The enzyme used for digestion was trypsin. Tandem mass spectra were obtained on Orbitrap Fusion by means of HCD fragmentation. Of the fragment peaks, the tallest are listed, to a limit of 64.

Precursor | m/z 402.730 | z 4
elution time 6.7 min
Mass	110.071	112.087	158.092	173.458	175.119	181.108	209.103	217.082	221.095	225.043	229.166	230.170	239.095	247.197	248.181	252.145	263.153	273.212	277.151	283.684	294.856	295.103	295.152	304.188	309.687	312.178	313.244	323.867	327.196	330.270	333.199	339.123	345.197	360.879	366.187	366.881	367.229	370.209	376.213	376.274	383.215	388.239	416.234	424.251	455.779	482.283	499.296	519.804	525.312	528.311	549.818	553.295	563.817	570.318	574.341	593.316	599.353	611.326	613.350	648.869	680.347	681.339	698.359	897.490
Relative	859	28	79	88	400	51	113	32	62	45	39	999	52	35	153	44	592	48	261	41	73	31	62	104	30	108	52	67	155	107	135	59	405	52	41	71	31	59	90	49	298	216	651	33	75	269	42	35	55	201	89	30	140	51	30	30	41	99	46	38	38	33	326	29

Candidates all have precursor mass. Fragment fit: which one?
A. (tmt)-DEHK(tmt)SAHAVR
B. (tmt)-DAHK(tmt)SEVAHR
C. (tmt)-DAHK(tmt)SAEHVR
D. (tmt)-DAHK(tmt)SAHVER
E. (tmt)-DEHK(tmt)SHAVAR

The answer is B, (tmt)-DAHK(tmt)SEVAHR.

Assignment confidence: confident, 99%
Marked peaks: 230.17 is intact tag, 110.07 is immonium H, 416.23 is b(2), 345.20 is b(1), 175.12 is y(1), 698.36 is y(6), 383.22 is y(3), 482.28 is y(4), 277.15 is b(3)++, 388.24 is a(2), 528.31 is y(7)++, 563.82 is b(6)++, 333.20 is b(5)+++, 209.10 is int(AH), 312.18 is y(2), 304.19 is b(4)+++, 611.33 is y(5), 376.21 is b(6)+++, 158.09 is y(1)-NH3, 455.78 is b(4)++, 295.15 is y(2)-NH3, 181.11 is int(AH-CO), 613.35 is b(7)++, 499.30 is b(5)++, 366.19 is y(3)-NH3, 680.35 is y(6)-H2O, 648.87 is b(8)++, 519.80 is y(7)-NH3++, 217.08 is int(SE), 593.32 is y(5)-H2O, 574.34 is int(K(tmt)SE), 553.30 is b(3), 112.09 is immonium R-NH3